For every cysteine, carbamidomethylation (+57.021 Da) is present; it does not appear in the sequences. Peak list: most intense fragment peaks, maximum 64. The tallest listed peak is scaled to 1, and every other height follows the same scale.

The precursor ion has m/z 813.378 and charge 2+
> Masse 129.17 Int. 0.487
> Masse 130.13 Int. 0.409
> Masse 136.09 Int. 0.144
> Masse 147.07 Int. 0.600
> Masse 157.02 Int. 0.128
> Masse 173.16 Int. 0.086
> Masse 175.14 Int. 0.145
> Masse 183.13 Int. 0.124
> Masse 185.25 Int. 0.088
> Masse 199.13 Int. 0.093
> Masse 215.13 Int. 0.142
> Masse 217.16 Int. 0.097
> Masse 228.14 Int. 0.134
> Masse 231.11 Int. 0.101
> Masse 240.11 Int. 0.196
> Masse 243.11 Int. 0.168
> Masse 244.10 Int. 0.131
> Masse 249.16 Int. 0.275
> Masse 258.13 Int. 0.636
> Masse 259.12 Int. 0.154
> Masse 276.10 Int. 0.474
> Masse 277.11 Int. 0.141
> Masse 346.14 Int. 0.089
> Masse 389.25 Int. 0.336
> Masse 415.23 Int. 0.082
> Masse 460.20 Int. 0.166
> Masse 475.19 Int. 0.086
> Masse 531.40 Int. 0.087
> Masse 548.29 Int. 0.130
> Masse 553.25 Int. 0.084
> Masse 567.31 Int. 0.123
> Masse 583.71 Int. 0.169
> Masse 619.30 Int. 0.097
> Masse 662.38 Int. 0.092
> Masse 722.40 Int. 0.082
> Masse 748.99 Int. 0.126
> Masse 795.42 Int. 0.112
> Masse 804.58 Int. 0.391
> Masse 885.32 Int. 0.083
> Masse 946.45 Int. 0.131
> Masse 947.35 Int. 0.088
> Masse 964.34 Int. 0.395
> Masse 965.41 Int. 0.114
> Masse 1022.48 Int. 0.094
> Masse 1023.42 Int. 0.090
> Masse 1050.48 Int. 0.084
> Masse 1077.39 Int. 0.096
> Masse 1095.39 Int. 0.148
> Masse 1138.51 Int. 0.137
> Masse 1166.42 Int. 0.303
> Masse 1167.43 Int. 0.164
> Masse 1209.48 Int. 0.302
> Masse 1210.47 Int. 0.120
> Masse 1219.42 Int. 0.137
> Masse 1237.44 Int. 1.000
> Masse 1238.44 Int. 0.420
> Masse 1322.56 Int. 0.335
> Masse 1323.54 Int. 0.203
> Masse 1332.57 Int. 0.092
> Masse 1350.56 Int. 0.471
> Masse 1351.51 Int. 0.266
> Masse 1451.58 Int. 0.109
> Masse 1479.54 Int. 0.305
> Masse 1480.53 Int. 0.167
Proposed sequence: EFSEAREDMAALEK (0.99)
Formula: C68H108N18O26S; Theoretical neutral mass: 1624.7403 Da; Matched intensity: 67%; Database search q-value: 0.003
Marked peaks:
> Masse 129.17 Int. 0.487 y1-18
> Masse 130.13 Int. 0.409 unassigned
> Masse 136.09 Int. 0.144 unassigned
> Masse 147.07 Int. 0.600 y1
> Masse 157.02 Int. 0.128 unassigned
> Masse 173.16 Int. 0.086 unassigned
> Masse 175.14 Int. 0.145 unassigned
> Masse 183.13 Int. 0.124 unassigned
> Masse 185.25 Int. 0.088 unassigned
> Masse 199.13 Int. 0.093 unassigned
> Masse 215.13 Int. 0.142 unassigned
> Masse 217.16 Int. 0.097 unassigned
> Masse 228.14 Int. 0.134 unassigned
> Masse 231.11 Int. 0.101 unassigned
> Masse 240.11 Int. 0.196 unassigned
> Masse 243.11 Int. 0.168 unassigned
> Masse 244.10 Int. 0.131 unassigned
> Masse 249.16 Int. 0.275 a2
> Masse 258.13 Int. 0.636 y2-18
> Masse 259.12 Int. 0.154 unassigned
> Masse 276.10 Int. 0.474 y2
> Masse 277.11 Int. 0.141 b2
> Masse 346.14 Int. 0.089 b3-18
> Masse 389.25 Int. 0.336 y3 or y7(2+)
> Masse 415.23 Int. 0.082 unassigned
> Masse 460.20 Int. 0.166 y4
> Masse 475.19 Int. 0.086 b4-18
> Masse 531.40 Int. 0.087 y5
> Masse 548.29 Int. 0.130 b9(2+)
> Masse 553.25 Int. 0.084 unassigned
> Masse 567.31 Int. 0.123 y10(2+)
> Masse 583.71 Int. 0.169 b10(2+)
> Masse 619.30 Int. 0.097 b11(2+)
> Masse 662.38 Int. 0.092 y6
> Masse 722.40 Int. 0.082 unassigned
> Masse 748.99 Int. 0.126 y13(2+)
> Masse 795.42 Int. 0.112 unassigned
> Masse 804.58 Int. 0.391 p-18(2+)
> Masse 885.32 Int. 0.083 unassigned
> Masse 946.45 Int. 0.131 unassigned
> Masse 947.35 Int. 0.088 unassigned
> Masse 964.34 Int. 0.395 b8
> Masse 965.41 Int. 0.114 b8 iso1
> Masse 1022.48 Int. 0.094 unassigned
> Masse 1023.42 Int. 0.090 unassigned
> Masse 1050.48 Int. 0.084 unassigned
> Masse 1077.39 Int. 0.096 b9-18
> Masse 1095.39 Int. 0.148 b9
> Masse 1138.51 Int. 0.137 unassigned
> Masse 1166.42 Int. 0.303 b10
> Masse 1167.43 Int. 0.164 b10 iso1
> Masse 1209.48 Int. 0.302 unassigned
> Masse 1210.47 Int. 0.120 unassigned
> Masse 1219.42 Int. 0.137 b11-18
> Masse 1237.44 Int. 1.000 b11
> Masse 1238.44 Int. 0.420 b11 iso1
> Masse 1322.56 Int. 0.335 unassigned
> Masse 1323.54 Int. 0.203 unassigned
> Masse 1332.57 Int. 0.092 b12-18 or y12-17
> Masse 1350.56 Int. 0.471 b12
> Masse 1351.51 Int. 0.266 b12 iso1
> Masse 1451.58 Int. 0.109 a13
> Masse 1479.54 Int. 0.305 b13
> Masse 1480.53 Int. 0.167 b13 iso1

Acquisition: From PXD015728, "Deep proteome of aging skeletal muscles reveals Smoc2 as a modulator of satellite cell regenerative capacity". organism=Homo sapiens. Protease used: trypsin. Instrument of acquisition: Orbitrap Fusion Lumos. The fragment scans are low resolution (about ±0.5 m/z).